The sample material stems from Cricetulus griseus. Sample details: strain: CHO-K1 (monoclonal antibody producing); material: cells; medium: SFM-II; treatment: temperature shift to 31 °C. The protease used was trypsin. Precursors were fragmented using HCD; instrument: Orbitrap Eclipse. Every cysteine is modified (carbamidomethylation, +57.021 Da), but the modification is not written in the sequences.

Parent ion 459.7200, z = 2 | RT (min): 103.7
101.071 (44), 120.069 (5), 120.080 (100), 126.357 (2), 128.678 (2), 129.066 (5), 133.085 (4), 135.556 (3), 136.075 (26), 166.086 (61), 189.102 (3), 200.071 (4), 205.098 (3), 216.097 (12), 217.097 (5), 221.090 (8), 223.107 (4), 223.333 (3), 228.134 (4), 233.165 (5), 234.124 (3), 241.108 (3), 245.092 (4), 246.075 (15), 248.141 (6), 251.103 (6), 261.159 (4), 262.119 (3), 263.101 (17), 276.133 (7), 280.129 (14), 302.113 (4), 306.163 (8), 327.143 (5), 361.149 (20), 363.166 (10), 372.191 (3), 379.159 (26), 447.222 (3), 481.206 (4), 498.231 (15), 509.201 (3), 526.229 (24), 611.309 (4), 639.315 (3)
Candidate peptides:
1. YSQFINF: fairly confident
Modified residues: none
Formula: C45H59N9O12
Monoisotopic mass: 917.4283 Da
Explained intensity: 80%
Bonds covered: 5 of 6
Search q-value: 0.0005
Neutral mass: 917.425 Da
Cleavage: one end was not made by the enzyme
Explained peaks: 101.071 imm(Q); 120.080 imm(F); 136.075 imm(Y); 166.086 y1; 216.097 SQ internal; 223.107 a2; 228.134 IN internal; 233.165 FI-CO internal; 248.141 QF-CO internal; 251.103 b2; 261.159 FI internal; 262.119 y2-H2O; 263.101 y2-NH3; 276.133 QF internal; 280.129 y2; 361.149 b3-H2O; 363.166 SQF internal; 379.159 b3; 498.231 a4; 509.201 b4-NH3; 526.229 b4; 639.315 b5